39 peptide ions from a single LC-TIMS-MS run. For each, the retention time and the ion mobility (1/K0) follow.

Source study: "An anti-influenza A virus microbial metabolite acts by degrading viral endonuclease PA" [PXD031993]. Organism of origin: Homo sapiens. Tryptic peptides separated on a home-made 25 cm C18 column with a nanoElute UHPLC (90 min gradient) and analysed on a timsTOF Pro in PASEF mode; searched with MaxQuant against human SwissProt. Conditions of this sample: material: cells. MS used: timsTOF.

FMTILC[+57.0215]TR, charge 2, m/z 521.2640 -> 1/K0 0.867, RT 47.9 min
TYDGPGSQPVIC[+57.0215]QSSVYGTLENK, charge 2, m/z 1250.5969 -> 1/K0 1.301, RT 49.7 min
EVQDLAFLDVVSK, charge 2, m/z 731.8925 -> 1/K0 0.999, RT 71.8 min
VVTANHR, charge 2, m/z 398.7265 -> 1/K0 0.773, RT 0.3 min
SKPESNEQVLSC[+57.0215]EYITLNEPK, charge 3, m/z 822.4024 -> 1/K0 1.082, RT 45.2 min
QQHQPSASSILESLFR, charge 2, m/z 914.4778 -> 1/K0 1.132, RT 73.9 min
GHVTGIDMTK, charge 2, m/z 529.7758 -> 1/K0 0.864, RT 12.7 min
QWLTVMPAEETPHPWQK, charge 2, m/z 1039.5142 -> 1/K0 1.213, RT 58.4 min
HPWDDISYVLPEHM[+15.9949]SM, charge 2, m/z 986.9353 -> 1/K0 1.161, RT 67.4 min
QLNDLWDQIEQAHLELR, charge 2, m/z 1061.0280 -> 1/K0 1.222, RT 77.5 min
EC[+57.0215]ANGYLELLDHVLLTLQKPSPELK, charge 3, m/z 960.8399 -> 1/K0 1.117, RT 89.3 min
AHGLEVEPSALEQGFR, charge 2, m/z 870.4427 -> 1/K0 1.092, RT 47.6 min
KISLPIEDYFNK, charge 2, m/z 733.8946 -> 1/K0 1.024, RT 59.6 min
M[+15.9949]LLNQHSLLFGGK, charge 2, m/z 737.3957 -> 1/K0 1.027, RT 25.3 min
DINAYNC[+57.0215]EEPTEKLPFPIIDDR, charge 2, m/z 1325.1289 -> 1/K0 1.336, RT 69.4 min
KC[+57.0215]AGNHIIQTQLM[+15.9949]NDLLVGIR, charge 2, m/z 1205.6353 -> 1/K0 1.276, RT 87.3 min
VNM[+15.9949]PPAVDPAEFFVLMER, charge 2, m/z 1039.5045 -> 1/K0 1.187, RT 87.1 min
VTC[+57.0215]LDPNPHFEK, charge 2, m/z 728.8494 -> 1/K0 1.007, RT 24.7 min
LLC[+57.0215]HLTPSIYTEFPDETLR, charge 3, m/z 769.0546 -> 1/K0 0.912, RT 65.0 min
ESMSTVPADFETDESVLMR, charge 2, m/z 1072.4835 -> 1/K0 1.210, RT 65.1 min
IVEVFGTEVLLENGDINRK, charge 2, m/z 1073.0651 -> 1/K0 1.332, RT 66.4 min
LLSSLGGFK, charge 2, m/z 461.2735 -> 1/K0 0.819, RT 43.6 min
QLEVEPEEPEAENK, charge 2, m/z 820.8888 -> 1/K0 1.075, RT 25.3 min
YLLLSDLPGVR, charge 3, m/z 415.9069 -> 1/K0 0.786, RT 18.7 min
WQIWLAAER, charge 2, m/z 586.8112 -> 1/K0 0.904, RT 65.1 min
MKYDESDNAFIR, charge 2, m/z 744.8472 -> 1/K0 1.036, RT 28.8 min
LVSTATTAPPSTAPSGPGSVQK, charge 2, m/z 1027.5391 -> 1/K0 1.225, RT 25.5 min
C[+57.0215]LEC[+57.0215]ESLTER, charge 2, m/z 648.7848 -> 1/K0 0.952, RT 21.8 min
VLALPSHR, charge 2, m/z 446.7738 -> 1/K0 0.830, RT 18.8 min
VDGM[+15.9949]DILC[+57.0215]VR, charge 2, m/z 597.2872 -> 1/K0 0.925, RT 39.9 min
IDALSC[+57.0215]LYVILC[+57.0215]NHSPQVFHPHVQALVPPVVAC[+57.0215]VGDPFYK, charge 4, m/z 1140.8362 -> 1/K0 1.075, RT 88.0 min
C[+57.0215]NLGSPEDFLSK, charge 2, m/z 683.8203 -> 1/K0 0.979, RT 48.1 min
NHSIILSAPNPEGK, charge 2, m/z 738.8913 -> 1/K0 1.022, RT 28.4 min
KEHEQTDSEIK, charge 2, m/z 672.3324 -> 1/K0 0.932, RT 5.3 min
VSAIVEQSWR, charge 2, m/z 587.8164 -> 1/K0 0.889, RT 34.8 min
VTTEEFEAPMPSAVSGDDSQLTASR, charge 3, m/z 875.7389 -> 1/K0 0.992, RT 54.1 min
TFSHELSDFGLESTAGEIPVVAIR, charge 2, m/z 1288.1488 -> 1/K0 1.347, RT 76.1 min
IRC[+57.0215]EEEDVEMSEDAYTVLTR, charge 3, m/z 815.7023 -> 1/K0 0.938, RT 53.1 min
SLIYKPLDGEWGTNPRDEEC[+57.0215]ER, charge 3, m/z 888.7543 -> 1/K0 1.099, RT 43.1 min